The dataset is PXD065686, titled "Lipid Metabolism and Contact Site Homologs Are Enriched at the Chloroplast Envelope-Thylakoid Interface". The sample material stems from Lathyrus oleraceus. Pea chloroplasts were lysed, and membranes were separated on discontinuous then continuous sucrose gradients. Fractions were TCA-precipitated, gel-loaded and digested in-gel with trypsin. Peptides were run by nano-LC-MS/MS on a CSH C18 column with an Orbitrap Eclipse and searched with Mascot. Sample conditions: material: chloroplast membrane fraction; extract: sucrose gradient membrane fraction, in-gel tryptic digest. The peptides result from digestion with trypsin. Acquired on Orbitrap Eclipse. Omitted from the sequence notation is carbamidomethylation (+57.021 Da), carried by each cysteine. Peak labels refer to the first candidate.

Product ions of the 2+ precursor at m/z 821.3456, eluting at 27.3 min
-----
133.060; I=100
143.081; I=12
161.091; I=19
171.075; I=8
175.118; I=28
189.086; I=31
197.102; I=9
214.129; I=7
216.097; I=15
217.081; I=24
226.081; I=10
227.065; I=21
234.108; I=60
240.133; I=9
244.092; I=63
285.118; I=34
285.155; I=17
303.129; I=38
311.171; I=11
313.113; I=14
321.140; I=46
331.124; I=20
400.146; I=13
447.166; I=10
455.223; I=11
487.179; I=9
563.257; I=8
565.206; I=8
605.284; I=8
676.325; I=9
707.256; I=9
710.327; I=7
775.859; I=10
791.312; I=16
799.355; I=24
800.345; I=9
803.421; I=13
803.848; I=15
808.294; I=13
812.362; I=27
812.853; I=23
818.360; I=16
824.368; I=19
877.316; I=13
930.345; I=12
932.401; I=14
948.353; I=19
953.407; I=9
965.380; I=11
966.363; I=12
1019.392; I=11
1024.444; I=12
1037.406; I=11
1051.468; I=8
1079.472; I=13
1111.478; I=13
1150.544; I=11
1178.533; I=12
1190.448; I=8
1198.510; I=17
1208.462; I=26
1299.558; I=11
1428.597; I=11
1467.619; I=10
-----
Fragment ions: 133.060 (y1 +N); 234.108 (y2 +T); 321.140 (y3 +S); 605.284 (y6 +NGI); 676.325 (y7 +A); 244.092 (b2 +DQ); 331.124 (b3 +S); 808.294 (b8); 966.363 (b10 +SA); 1037.406 (b11 +A); 1208.462 (b13 +NG); 217.081 (y2-NH3); 226.081 (b2-H2O); 227.065 (b2-NH3); 313.113 (b3-H2O); 400.146 (b4-H2O); 487.179 (b5-H2O); 877.316 (b9-H2O); 948.353 (b10-H2O); 1019.392 (b11-H2O); 1190.448 (b13-H2O); 216.097 (a2); 303.129 (a3); 143.081 (internal AA); 161.091 (internal TS-CO); 171.075 (internal TS-H2O); 189.086 (internal TS); 285.155 (internal NGI)
Proposed peptides:
#1 DQSSSSDTSAANGISTN (confidence 99%)
Modified residues: none
Theoretical neutral mass: 1640.6762 Da
Mass error: +0.3 ppm
Bond coverage: 9 of 16
Order not fixed by the main ion series: D1-Q2, S4-T8, S9-A10, N12-G13
Apparently also in the isolation window: GRETSSAENFVCER/2 at m/z 821.37, with 175.118 (y1); 214.129 (b2); 563.257 (y4); 710.327 (y5); 818.360 (b8); 824.368 (y6); 932.401 (b9); 953.407 (y7); 1024.444 (y8); 1079.472 (b10); 1111.478 (y9); 1178.533 (b11); 1198.510 (y10); 1299.558 (y11); 1428.597 (y12); 1467.619 (b13)